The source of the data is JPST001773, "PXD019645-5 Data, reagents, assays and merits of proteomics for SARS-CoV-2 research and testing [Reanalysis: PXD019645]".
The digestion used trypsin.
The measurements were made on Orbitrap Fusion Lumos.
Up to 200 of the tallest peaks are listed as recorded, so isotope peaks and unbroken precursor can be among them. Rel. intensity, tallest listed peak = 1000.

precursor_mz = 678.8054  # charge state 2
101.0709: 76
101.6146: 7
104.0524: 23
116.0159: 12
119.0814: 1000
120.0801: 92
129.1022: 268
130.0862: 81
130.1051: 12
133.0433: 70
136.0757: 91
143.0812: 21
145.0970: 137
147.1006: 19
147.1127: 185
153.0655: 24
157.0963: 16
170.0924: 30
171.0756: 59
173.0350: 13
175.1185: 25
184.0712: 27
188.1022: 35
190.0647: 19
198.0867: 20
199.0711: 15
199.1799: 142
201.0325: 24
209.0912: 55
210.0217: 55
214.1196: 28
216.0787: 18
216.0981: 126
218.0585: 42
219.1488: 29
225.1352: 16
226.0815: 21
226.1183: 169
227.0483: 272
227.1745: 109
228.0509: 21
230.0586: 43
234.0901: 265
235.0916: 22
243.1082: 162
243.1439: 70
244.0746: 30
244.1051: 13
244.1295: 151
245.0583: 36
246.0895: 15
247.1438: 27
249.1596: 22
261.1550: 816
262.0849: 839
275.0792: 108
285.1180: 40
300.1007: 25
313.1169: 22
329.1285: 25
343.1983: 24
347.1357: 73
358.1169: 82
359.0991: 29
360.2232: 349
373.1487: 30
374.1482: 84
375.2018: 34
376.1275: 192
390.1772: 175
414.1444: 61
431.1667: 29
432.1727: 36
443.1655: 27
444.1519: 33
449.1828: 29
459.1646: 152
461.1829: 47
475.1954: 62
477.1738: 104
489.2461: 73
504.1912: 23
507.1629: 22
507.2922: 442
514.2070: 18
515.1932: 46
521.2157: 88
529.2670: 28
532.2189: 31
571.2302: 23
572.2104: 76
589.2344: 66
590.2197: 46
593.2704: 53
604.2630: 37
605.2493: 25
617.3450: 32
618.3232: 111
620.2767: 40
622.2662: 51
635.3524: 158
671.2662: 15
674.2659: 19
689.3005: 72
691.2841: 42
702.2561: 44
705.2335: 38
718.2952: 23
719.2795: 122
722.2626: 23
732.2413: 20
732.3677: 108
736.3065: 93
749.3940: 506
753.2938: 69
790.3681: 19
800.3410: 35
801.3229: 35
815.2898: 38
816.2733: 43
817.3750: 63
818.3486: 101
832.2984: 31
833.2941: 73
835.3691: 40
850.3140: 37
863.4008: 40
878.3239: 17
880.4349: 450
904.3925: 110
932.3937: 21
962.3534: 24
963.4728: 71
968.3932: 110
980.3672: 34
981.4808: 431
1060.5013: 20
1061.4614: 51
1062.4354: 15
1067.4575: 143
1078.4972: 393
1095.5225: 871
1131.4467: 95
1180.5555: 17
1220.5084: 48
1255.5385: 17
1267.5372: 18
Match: TC(+57.02)NTMNQFVNK
Confidence: 99%
Could also be: none in contention
Precursor error: +0.0 ppm
Backbone bonds with an ion: 9 of 10
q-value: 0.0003
Neutral mass: 1355.596 Da
Residues whose order the peaks leave open: T1-C2
Explained peaks: Q immonium = 101.0709, M immonium = 104.0524, F immonium = 120.0801, y1-18 = 129.1022, y1-17 = 130.0862, y1-18 isotope = 130.1051, C(cam) immonium = 133.0433, y1 = 147.1127, internal-NT-28 = 188.1022, internal-NT-18 = 198.0867, internal-VN = 214.1196, internal-NT = 216.0981, internal-FV-28 = 219.1488, a2 = 234.0901, a2 isotope = 235.0916, internal-NQ = 243.1082, y2-18 = 243.1439, b2-18 = 244.0746, y2-17 = 244.1295, internal-MN = 246.0895, internal-FV = 247.1438, y2 = 261.1550, b2 = 262.0849, internal-C(+57.02)N = 275.0792, internal-NTM-18 = 329.1285, y3-17 = 343.1983, internal-NTM = 347.1357, b3-18 = 358.1169, b3-17 = 359.0991, y3 = 360.2232, internal-MNQ = 374.1482, y6^2 = 375.2018, b3 = 376.1275, internal-NQF = 390.1772, a4 = 449.1828, b4-18 = 459.1646, internal-NTMN = 461.1829, internal-TMNQ = 475.1954, b4 = 477.1738, internal-NQFV = 489.2461, y4 = 507.2922, internal-MNQF = 521.2157, y5-17 = 618.3232, y5 = 635.3524, b6-17 = 705.2335, b6 = 722.2626, y6-17 = 732.3677, y6 = 749.3940, b7-18 = 832.2984, b7-17 = 833.2941, b7 = 850.3140, y7-17 = 863.4008, y7 = 880.4349, y8-18 = 963.4728, b8-17 = 980.3672, y8 = 981.4808, y9-17 = 1078.4972, y9 = 1095.5225